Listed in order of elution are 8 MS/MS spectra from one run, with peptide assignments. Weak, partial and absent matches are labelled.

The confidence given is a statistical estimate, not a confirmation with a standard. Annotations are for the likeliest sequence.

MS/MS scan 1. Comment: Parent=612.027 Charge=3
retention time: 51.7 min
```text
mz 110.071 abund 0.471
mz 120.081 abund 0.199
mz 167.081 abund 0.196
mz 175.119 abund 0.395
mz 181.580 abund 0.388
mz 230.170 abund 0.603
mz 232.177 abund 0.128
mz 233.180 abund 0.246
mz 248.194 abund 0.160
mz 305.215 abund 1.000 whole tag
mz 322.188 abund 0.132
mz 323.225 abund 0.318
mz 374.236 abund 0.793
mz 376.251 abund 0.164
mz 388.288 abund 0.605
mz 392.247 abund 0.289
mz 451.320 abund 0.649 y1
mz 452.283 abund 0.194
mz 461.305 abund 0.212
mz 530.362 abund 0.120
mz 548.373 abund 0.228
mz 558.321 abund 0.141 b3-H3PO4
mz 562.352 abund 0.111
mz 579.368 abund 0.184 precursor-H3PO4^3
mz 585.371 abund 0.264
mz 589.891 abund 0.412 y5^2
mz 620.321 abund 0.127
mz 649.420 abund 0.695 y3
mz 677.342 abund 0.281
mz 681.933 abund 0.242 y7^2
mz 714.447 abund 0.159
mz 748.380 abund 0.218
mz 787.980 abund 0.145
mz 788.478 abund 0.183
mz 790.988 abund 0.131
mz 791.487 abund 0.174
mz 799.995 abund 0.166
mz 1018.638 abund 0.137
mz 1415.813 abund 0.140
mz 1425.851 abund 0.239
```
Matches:
#1 [+304.2071]-S[+79.9663]PSPK[+304.2071]PTK[+304.2071] [weak, 55%]
#2 [+304.2071]-SPS[+79.9663]PK[+304.2071]PTK[+304.2071] [weak, 45%]
The fragments leave the site open.
Precursor neutral mass: 1833.059 Da

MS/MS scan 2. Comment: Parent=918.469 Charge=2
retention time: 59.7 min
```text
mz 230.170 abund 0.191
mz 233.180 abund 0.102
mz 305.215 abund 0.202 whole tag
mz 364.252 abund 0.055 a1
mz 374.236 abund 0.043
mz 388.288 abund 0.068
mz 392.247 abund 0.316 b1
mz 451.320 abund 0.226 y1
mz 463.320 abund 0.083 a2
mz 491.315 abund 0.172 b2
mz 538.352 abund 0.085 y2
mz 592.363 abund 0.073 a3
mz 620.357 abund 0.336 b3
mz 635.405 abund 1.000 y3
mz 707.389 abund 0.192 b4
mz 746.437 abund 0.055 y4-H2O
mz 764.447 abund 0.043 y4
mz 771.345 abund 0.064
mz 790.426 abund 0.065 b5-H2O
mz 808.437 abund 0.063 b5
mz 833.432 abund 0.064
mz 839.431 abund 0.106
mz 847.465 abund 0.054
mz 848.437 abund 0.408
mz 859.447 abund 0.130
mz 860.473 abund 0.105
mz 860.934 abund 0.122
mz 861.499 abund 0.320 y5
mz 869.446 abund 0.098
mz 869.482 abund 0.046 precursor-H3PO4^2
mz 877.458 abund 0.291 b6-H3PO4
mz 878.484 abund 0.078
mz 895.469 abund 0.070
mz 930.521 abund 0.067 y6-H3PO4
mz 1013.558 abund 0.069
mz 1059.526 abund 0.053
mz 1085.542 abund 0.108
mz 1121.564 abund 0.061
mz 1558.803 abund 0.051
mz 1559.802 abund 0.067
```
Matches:
#1 [+304.2071]-SVESTS[+79.9663]PEPSK[+304.2071] [very strong, 99%]
Calculated mass: 1834.9211 Da
Precursor neutral mass: 1834.923 Da
Order not fixed by the main ion series: none

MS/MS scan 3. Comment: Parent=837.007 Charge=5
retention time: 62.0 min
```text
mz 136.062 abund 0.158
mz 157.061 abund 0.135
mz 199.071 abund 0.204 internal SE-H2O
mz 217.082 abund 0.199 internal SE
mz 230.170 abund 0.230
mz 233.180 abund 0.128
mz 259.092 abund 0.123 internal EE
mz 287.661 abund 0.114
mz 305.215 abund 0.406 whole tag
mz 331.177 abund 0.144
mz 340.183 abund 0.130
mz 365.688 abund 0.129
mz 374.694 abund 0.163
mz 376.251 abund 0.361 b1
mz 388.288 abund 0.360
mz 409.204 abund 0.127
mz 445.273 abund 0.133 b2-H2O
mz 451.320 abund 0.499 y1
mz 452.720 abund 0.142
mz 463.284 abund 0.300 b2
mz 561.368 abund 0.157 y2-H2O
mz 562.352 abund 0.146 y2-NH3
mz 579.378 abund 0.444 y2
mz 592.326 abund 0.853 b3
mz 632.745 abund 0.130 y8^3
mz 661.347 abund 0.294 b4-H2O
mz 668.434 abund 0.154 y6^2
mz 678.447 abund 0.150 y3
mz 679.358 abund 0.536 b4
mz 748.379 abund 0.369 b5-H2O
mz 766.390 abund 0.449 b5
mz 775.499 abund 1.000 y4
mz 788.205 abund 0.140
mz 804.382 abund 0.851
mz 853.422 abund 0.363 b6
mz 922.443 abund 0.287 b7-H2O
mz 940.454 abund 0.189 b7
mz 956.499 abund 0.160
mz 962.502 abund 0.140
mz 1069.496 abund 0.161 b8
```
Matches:
#1 [+304.2071]-ASESSSSEES[+79.9663]SDDDDEEDQK[+304.2071]K[+304.2071]QPVQK[+304.2071] [weak, 55%]
#2 [+304.2071]-ASESSSSEESS[+79.9663]DDDDEEDQK[+304.2071]K[+304.2071]QPVQK[+304.2071] [weak, 45%]
The fragments leave the site open.
Precursor neutral mass: 4179.999 Da

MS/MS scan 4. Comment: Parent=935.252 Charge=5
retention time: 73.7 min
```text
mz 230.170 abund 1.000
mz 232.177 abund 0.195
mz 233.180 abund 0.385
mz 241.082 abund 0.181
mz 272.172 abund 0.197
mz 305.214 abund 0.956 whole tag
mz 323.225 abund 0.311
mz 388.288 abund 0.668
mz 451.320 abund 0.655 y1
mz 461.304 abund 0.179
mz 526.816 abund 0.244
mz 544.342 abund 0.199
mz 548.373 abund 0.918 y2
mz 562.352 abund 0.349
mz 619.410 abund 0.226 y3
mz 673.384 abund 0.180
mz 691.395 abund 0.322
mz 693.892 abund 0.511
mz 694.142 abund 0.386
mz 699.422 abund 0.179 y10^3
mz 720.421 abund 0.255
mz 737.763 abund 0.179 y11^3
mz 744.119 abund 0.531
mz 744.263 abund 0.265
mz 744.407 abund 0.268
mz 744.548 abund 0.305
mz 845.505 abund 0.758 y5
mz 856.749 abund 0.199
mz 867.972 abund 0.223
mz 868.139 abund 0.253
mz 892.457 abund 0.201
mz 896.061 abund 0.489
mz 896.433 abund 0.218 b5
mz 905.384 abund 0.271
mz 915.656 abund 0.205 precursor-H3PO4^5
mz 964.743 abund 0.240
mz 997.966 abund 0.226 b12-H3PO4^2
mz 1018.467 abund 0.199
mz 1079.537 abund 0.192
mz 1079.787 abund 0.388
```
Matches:
#1 [+304.2071]-GFEEEHK[+304.2071]DS[+79.9663]DDDSS[+79.9663]DDEQEK[+304.2071]K[+304.2071]PEAPK[+304.2071] [weak, 45%]
#2 [+304.2071]-GFEEEHK[+304.2071]DS[+79.9663]DDDS[+79.9663]SDDEQEK[+304.2071]K[+304.2071]PEAPK[+304.2071] [weak, 40%]
#3 [+304.2071]-GFEEEHK[+304.2071]DSDDDS[+79.9663]S[+79.9663]DDEQEK[+304.2071]K[+304.2071]PEAPK[+304.2071] [very weak, 5%]
The fragments leave the site open.
Precursor neutral mass: 4671.224 Da

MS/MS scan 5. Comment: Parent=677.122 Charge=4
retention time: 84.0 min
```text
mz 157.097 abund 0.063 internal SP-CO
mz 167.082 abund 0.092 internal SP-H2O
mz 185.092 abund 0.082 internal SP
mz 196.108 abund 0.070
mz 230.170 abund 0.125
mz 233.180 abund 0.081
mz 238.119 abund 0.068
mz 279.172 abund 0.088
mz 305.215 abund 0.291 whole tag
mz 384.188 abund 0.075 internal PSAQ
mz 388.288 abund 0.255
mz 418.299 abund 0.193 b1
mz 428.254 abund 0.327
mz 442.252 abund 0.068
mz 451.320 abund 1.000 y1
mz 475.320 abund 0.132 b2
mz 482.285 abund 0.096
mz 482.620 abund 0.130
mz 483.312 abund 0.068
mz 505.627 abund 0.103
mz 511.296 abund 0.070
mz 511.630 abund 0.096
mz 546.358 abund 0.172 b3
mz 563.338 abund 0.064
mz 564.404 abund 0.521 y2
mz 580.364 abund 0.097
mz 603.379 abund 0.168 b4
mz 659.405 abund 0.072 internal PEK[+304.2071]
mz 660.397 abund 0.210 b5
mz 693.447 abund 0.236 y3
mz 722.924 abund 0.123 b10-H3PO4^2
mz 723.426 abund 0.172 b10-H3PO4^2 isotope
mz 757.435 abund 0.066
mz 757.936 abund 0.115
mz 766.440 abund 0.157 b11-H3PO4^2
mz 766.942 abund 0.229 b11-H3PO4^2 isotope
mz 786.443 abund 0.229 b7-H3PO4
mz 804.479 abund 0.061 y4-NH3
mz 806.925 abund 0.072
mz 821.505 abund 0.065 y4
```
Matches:
#1 [+304.2071]-LGAGGGS[+79.9663]PEK[+304.2071]SPSAQELK[+304.2071] [strong, 95%]
Calculated mass: 2704.4618 Da
Precursor neutral mass: 2704.459 Da
Order not fixed by the main ion series: G6-A14

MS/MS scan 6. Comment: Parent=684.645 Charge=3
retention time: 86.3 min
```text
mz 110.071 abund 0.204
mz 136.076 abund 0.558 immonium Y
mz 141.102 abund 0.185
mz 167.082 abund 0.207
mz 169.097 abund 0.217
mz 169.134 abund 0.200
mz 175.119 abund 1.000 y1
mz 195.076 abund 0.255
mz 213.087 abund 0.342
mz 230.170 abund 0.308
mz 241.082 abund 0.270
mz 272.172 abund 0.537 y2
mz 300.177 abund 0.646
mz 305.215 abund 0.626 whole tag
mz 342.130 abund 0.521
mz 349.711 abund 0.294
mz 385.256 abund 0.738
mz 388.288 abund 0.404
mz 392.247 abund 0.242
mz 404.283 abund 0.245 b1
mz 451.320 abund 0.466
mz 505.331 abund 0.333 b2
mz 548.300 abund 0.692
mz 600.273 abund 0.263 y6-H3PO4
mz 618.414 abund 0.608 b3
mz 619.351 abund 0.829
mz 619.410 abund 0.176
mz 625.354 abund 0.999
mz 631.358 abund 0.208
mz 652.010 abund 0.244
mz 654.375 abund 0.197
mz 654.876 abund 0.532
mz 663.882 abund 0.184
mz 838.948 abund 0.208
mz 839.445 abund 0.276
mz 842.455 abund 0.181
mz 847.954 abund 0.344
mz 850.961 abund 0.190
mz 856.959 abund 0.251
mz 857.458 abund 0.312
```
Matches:
#1 [+304.2071]-VTLYNTDQDGSDS[+79.9663]PR [moderate, 75%]
#2 [+304.2071]-VTLYNTDQDGS[+79.9663]DSPR [very weak, 10%]
The fragments leave the site open.
Precursor neutral mass: 2050.913 Da

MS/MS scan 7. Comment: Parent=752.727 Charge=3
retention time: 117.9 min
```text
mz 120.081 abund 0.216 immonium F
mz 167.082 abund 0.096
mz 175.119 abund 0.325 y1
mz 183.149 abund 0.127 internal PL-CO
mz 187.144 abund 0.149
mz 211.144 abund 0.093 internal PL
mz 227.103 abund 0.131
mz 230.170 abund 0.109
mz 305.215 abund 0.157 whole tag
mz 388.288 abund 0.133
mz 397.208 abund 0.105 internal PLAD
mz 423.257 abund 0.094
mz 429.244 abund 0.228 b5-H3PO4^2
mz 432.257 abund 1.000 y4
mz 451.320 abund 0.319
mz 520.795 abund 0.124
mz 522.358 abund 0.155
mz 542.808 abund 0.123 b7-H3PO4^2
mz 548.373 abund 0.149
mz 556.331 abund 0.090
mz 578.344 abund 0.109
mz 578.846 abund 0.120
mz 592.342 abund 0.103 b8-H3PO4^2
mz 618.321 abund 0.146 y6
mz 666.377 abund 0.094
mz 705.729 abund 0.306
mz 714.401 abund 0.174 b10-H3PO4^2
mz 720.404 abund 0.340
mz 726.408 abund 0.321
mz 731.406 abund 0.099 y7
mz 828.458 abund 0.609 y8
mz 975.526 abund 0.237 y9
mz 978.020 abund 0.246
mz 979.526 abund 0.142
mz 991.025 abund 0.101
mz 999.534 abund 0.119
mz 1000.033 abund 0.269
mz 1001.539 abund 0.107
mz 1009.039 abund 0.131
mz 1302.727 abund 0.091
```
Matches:
#1 [+304.2071]-ERPTS[+79.9663]LNVFPLADGTVR [moderate, 80%]
#2 [+304.2071]-ERPT[+79.9663]SLNVFPLADGTVR [very weak, 20%]
The fragments leave the site open.
Precursor neutral mass: 2255.159 Da

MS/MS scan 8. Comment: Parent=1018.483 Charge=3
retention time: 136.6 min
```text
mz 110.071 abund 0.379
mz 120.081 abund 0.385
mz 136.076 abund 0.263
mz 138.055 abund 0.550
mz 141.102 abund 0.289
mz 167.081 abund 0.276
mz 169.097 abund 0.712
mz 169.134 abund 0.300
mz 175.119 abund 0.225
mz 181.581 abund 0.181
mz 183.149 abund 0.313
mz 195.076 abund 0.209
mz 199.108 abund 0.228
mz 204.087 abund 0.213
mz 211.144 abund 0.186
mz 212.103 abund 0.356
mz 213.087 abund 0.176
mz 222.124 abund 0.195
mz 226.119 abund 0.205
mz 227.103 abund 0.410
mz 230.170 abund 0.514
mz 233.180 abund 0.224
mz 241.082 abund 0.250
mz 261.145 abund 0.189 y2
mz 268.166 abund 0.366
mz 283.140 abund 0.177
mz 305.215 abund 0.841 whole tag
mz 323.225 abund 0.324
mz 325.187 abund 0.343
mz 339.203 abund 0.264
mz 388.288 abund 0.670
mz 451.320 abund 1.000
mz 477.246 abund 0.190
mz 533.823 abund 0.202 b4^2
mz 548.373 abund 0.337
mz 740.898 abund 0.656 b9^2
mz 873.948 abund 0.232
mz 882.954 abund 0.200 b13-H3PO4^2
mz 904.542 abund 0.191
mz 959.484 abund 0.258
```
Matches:
#1 [+304.2071]-EK[+304.2071]EAAGGNDSS[+79.9663]GATS[+79.9663]PINPAVALE [very weak, 25%]
#2 [+304.2071]-EK[+304.2071]EAAGGNDS[+79.9663]SGATS[+79.9663]PINPAVALE [very weak, 20%]
The fragments leave the site open.
Precursor neutral mass: 3052.427 Da

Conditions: The sample under study is from Homo sapiens. The sample: material: cortical organoids. Peptides were generated by digestion with trypsin. Instrument and fragmentation method: Orbitrap Fusion Lumos, HCD.